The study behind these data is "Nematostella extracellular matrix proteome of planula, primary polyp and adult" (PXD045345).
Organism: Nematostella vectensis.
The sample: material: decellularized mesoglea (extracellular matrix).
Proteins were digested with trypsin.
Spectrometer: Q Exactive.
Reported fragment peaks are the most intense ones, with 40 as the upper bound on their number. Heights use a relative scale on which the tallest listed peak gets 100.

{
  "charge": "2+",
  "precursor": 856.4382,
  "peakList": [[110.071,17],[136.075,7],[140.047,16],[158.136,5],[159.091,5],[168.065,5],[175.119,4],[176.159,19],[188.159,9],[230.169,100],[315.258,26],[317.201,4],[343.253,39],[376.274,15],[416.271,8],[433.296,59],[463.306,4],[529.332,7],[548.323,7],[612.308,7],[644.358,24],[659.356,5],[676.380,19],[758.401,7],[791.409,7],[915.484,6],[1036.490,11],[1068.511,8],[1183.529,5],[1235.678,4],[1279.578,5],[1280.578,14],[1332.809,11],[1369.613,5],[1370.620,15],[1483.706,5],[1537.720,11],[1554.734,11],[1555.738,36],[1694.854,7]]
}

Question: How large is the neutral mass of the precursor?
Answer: By the relation M = (m/z − 1.00728) × 2, M is 1710.862 Da.

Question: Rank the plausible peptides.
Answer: [TMT6plex]-IWDNYDQDGK[TMT6plex] 0.99

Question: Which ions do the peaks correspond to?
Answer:
immonium Y 136.075
immonium W 159.091
whole tag 230.169
a1 315.258
b1 343.253
y1 376.274
y2-NH3 416.271
y2 433.296
b2 529.332
y3 548.323
b3 644.358
y4-NH3 659.356
y4 676.380
b4 758.401
y5 791.409
b6 1036.490
y7 1068.511
y8 1183.529
b8 1279.578
y9 1369.613

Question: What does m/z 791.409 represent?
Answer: That's y5 at m/z 791.409, in other words the last 5 residues (DQDGK), charge 1+.